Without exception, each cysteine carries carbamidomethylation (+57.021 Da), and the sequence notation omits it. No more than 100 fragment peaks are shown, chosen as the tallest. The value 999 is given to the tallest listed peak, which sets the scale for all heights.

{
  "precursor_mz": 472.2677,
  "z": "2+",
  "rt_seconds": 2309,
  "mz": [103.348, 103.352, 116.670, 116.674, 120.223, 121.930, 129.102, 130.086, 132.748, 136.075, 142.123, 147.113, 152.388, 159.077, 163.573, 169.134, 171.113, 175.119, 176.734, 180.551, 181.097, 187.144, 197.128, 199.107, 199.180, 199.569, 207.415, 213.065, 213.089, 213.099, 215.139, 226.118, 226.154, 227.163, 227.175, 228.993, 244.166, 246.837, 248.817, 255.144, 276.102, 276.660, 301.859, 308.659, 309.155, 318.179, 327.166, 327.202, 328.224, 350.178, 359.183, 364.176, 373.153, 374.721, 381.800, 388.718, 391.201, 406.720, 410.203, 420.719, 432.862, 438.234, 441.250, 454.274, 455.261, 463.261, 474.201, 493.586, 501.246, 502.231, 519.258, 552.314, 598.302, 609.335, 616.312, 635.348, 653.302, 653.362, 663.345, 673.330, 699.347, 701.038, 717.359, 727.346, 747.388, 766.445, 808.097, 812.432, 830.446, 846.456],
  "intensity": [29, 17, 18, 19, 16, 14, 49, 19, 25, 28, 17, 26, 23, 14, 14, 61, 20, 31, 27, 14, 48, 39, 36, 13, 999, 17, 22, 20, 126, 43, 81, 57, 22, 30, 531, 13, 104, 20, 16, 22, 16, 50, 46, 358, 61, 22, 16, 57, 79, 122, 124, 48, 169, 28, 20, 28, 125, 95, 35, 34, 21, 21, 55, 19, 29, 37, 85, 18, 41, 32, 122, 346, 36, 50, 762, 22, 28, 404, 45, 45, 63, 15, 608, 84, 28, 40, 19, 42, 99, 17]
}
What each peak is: y1 +K at 147.113; y2 +P at 244.166; y3 +M(ox) at 391.201; y4 +Q at 519.258; y5 +P at 616.312; y5^2+ at 308.659; y6 +T at 717.359; y6^2+ at 359.183; y7 +L at 830.446; b2 +LL at 227.175; b3 +T at 328.224; y1-18 at 129.102; y1-17 at 130.086; y2-18 at 226.154; y3-64 at 327.202; y4-64 at 455.261; y4-18 at 501.246; y4-17 at 502.231; y5-64 at 552.314; y5-64^2+ at 276.660; y6-64 at 653.362; y6-18 at 699.347; y6-18^2+ at 350.178; y7-64 at 766.445; y7-18 at 812.432; y7-18^2+ at 406.720; a2 at 199.180; precursor-18^2+ at 463.261; int TP-28 at 171.113; int TP-18 at 181.097; int LT-28 at 187.144; int LT-18 at 197.128; int TP at 199.107; int LT at 215.139; int PQ at 226.118; int QM(ox) at 276.102; int TPQ-18 at 309.155; int TPQ at 327.166; int PQM(ox) at 373.153; int TPQM(ox) at 474.201
Peptide: LLTPQM(ox)PK
Conf.: confident
Modifications: oxidation on M6
Elemental formula: C42H74N10O12S
Monoisotopic mass: 942.5208 Da
Intensity explained: 80%
Bond coverage: 7 of 7
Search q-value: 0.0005
Protein match: MAM and LDL-receptor class A domain-containing protein 1 (MALRD1, A0A2B4S394)
Organism: Stylophora pistillata
Measured neutral mass: 942.521 Da
Residues the ladder does not order: none

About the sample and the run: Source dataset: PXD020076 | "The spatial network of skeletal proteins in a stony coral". Species sampled: Stylophora pistillata. Experimental condition: material: skeleton (cleaned skeletal powder); treatment: BS3 cross-linking; extract: EDTA-soluble skeletal organic matrix. Protease for the digest: trypsin. The instrument was Q Exactive HF.